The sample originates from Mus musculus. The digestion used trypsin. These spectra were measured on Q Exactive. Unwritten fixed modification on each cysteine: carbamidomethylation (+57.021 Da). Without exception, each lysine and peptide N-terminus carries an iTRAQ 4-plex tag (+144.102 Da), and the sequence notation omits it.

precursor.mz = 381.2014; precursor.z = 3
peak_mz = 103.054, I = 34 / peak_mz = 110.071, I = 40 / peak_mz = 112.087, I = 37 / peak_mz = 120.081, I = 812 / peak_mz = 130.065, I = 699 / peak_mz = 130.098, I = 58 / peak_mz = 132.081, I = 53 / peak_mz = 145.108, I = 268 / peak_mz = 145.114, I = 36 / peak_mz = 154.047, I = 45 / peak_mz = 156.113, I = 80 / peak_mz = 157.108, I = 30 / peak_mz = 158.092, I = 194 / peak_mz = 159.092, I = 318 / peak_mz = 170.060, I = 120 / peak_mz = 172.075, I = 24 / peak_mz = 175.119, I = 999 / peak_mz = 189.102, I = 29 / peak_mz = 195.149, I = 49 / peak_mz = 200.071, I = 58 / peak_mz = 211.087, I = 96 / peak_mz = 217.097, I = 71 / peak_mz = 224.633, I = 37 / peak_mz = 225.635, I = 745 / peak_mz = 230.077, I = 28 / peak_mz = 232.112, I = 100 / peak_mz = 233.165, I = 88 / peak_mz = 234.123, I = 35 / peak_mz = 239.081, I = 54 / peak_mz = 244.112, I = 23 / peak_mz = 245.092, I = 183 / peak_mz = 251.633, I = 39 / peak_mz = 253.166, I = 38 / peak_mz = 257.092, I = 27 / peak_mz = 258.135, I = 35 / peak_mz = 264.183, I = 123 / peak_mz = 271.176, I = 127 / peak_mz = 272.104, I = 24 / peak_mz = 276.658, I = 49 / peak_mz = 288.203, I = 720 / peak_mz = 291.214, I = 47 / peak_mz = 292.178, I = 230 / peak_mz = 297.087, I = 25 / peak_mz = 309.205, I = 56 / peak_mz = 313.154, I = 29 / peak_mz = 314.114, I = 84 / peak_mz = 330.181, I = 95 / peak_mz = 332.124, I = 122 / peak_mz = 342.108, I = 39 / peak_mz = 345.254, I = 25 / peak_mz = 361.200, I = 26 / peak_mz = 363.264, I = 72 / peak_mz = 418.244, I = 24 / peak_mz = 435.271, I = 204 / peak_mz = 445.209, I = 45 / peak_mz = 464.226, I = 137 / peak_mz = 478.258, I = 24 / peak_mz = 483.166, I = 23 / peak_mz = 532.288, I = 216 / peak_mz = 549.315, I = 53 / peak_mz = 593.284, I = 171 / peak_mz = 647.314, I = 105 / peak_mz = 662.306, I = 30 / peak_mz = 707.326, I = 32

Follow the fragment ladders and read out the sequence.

The precursor sits at m/z 381.2014 with charge 3+, so the neutral mass is 1140.582 Da.

With water plus a proton (19.018) as the starting point, the y ladder from the C-terminus reads:
y1 175.119: +156.101 = R
y2 288.203: +113.084 = L/I
y3 435.271: +147.068 = F
y4 549.315: +114.044 = N
Last y ion to whole peptide (MH+): 592.27 = a gap (residues unknown)

b ions, from the N-terminus, starting at a proton (1.007):
b1 292.178: +291.171 = F with the terminal +144.10
b2 478.258: +186.080 = W
b3 593.284: +115.026 = D
b4 707.326: +114.042 = N
From the last b ion to the whole peptide (MH+, less water): 416.25 = a gap (residues unknown)

Result: FWDNFLR, 1140.584 Da (calculated). The mass differences alone cannot distinguish L from I.

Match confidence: 99%
Fragment annotation: 112.087 [Imm-R-NH3], 120.081 [Imm-F], 145.108 [cleaved tag], 157.108 [y1-H2O], 158.092 [y1-NH3], 159.092 [Imm-W], 175.119 [y1], 230.077 [int(DN)], 264.183 [a1], 271.176 [y2-NH3], 288.203 [y2], 292.178 [b1], 418.244 [y3-NH3], 435.271 [y3], 478.258 [b2], 532.288 [y4-NH3], 549.315 [y4], 593.284 [b3], 647.314 [y5-NH3], 707.326 [b4]